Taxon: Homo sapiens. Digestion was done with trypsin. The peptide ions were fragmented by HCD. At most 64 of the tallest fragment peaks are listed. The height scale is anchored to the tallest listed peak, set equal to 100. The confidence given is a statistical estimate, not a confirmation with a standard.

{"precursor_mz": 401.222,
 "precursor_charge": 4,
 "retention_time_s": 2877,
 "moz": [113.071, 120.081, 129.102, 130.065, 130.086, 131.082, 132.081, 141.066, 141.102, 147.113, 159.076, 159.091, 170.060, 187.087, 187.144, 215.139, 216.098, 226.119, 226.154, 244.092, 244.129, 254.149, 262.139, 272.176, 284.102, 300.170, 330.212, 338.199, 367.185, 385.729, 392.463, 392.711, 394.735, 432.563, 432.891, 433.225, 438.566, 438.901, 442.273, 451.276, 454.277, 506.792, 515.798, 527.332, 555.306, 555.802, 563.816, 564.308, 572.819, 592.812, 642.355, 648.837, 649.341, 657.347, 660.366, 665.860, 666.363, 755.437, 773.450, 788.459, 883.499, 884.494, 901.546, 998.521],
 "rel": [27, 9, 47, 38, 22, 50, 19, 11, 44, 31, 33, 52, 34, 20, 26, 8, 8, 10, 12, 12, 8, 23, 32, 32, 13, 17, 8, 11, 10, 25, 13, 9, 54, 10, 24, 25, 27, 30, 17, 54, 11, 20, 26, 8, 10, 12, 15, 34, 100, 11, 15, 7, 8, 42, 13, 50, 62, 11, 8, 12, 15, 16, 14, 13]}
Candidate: GTLWNEIERLKDK
P(correct): 0.99
Not ruled out: none
Mods: none
Bonds covered: 9 of 12
Precursor neutral mass: 1600.859 Da
Residues the ladder does not order: G1-T2, R9-K11
Ions assigned: 129.102 -> y(1)-H2O, 130.086 -> y(1)-NH3, 131.082 -> a(2), 141.066 -> b(2)-H2O, 147.113 -> y(1), 159.076 -> b(2), 159.091 -> immonium W, 187.144 -> int. TL-CO, 215.139 -> int. TL, 216.098 -> int. NE-CO, 244.092 -> int. NE, 244.129 -> y(2)-H2O, 254.149 -> b(3)-H2O, 262.139 -> y(2), 272.176 -> int. LW-CO, 300.170 -> int. LW, 330.212 -> y(5)++, 385.729 -> y(6)-H2O++, 394.735 -> y(6)++, 442.273 -> y(7)-H2O++, 451.276 -> y(7)++, 506.792 -> y(8)-H2O++, 515.798 -> y(8)++, 527.332 -> int. ERLK, 563.816 -> y(9)-H2O++, 564.308 -> y(9)-NH3++, 572.819 -> y(9)++, 657.347 -> y(10)-NH3++, 665.860 -> y(10)++, 666.363 -> y(10)++ isotope, 788.459 -> y(6), 901.546 -> y(7)